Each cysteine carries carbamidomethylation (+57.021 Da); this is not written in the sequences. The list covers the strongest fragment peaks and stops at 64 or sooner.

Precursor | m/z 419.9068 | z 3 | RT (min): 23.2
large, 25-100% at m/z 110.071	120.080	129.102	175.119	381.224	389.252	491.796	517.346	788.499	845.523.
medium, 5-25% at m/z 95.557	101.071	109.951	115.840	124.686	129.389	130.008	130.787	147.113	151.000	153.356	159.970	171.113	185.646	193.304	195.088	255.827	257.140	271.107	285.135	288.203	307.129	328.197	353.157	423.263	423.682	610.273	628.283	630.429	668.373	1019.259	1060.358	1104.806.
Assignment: GAFHGSAIKTIR (99%)
Modifications: none
Precursor error: -0.3 ppm
Bonds covered: 8 of 11
Source protein: Uncharacterized protein (CUB97_08005, A0A2D3M5J7)
Residues: 229-240
Order taken from the database: G1-F3, S6-A7
Ions assigned:
101.071 → a2
110.071 → immonium H
120.080 → immonium F
175.119 → y1
195.088 → int(HG)
257.140 → int(FH-CO)
285.135 → int(FH)
288.203 → y2
328.197 → y9³⁺
353.157 → int(HGSA)
389.252 → y3
423.263 → y8²⁺
491.796 → y9²⁺
517.346 → y4
610.273 → b7-H2O
628.283 → b7
630.429 → y5
788.499 → y7
845.523 → y8

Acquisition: Derived from Prevotella intermedia ATCC 25611 = DSM 20706. Proteins were digested with trypsin. Analysis was carried out on Orbitrap Fusion Lumos.